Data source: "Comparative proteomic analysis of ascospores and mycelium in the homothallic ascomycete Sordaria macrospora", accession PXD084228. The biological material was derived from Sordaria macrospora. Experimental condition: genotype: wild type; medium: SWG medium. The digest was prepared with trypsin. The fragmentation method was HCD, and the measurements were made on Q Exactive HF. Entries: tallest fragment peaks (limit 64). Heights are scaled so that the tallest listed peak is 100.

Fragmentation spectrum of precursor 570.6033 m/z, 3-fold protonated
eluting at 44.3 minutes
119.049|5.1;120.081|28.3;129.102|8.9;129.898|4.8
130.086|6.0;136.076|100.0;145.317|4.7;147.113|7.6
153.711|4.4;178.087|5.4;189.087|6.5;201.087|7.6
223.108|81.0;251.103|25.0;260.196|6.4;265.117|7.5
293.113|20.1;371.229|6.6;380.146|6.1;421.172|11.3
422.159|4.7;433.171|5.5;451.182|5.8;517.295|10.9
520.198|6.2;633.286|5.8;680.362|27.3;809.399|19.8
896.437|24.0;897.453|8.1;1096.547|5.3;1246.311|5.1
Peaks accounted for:
m/z 129.10: y1-H2O+
m/z 130.09: y1-NH3+
m/z 136.08: imm(Y)
m/z 147.11: y1+
m/z 201.09: internal EA
m/z 223.11: a2+
m/z 251.10: b2+
m/z 260.20: y2+
m/z 265.12: internal YE-CO
m/z 293.11: internal YE
m/z 371.23: y3-NH3+
m/z 380.15: b3+
m/z 421.17: internal YEQ
m/z 422.16: internal EYE
m/z 433.17: b4-H2O+
m/z 451.18: b4+
m/z 517.30: y4+
m/z 680.36: y5+
m/z 809.40: y6+
m/z 896.44: y7+
m/z 1096.55: y9+
Assignment: SYEAYSLSEYEQIK (prob. 0.99)
Modifications: none
Formula: C77H112N16O28
Calculated mass: 1708.7832 Da
Error: +2.8 ppm
Matched intensity: 82%
Bonds covered: 10 of 13
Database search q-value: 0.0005
Protein: Glutamate synthase [NADH] (SMACR_02431, A0A8S8ZNE8)
Precursor neutral mass: 1708.788 Da
Residues the ladder does not order: S1-Y2, S6-L7, E11-Q12